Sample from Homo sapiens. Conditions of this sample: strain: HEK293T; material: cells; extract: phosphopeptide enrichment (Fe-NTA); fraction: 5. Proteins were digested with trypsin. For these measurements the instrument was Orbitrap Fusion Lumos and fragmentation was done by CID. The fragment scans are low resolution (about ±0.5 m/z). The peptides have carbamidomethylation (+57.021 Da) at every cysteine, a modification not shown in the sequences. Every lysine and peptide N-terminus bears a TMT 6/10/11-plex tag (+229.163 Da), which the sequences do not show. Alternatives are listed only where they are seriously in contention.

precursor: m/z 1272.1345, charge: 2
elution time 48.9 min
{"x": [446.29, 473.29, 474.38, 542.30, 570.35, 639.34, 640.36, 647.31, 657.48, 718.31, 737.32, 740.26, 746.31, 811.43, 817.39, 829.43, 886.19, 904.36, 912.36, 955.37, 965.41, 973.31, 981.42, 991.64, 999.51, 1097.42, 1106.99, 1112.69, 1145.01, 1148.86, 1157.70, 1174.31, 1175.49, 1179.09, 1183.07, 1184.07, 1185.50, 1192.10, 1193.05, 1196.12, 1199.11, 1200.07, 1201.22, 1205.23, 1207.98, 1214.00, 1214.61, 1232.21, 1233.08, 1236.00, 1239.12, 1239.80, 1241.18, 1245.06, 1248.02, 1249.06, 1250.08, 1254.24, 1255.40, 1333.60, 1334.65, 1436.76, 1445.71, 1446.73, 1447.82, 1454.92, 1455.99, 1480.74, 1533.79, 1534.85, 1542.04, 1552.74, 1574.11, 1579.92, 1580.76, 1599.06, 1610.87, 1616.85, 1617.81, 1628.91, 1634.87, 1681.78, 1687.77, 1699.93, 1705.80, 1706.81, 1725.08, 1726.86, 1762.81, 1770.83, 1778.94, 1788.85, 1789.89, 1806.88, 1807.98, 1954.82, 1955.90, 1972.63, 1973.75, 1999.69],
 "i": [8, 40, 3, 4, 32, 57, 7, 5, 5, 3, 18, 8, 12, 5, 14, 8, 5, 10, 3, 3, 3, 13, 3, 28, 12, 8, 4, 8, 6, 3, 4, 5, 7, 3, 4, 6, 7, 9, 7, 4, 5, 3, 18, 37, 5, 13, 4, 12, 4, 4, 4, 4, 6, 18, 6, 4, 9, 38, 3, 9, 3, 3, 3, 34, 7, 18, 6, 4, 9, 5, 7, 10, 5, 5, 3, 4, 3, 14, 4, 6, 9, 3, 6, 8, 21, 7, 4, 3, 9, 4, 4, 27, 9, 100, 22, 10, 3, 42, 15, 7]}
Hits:
- TDNSVASSPSSAISTATPS(ph)PK - 99%
Chemical formula: C98[13C]8H178N25[15N]2O42P; Calculated monoisotopic mass: 2542.2569 Da; Share of listed intensity explained: 55%; Source protein: Lysine-specific demethylase 6A (KDM6A, O15550); Measured neutral mass: 2542.254 Da; Order taken from the database: N3-S4, P9-S10, S11-A12, P18-S19, P20-K21
Fragment matches: 446.29 b2; 473.29 y2; 474.38 y2 isotope; 639.34 y4-H3PO4; 647.31 b4; 718.31 a5; 737.32 y4; 746.31 b5; 811.43 y6-H3PO4; 817.39 b6; 904.36 b7; 912.36 y7-H3PO4; 973.31 b8-H2O; 991.64 b8; 999.51 y8-H3PO4; 1097.42 y8; 1106.99 y20 2+; 1112.69 y9-H3PO4; 1175.49 b10; 1333.60 b12; 1334.65 b12 isotope; 1446.73 b13; 1447.82 b13 isotope; 1454.92 y13-H3PO4; 1455.99 y13-H3PO4 isotope; 1533.79 b14; 1552.74 y13; 1616.85 b15-H2O; 1628.91 y15-H3PO4; 1634.87 b15; 1687.77 b16-H2O; 1699.93 y16-H3PO4; 1705.80 b16; 1706.81 b16 isotope; 1726.86 y15; 1778.94 a17; 1788.85 b17-H2O; 1789.89 b17-H2O isotope; 1806.88 b17; 1807.98 b17 isotope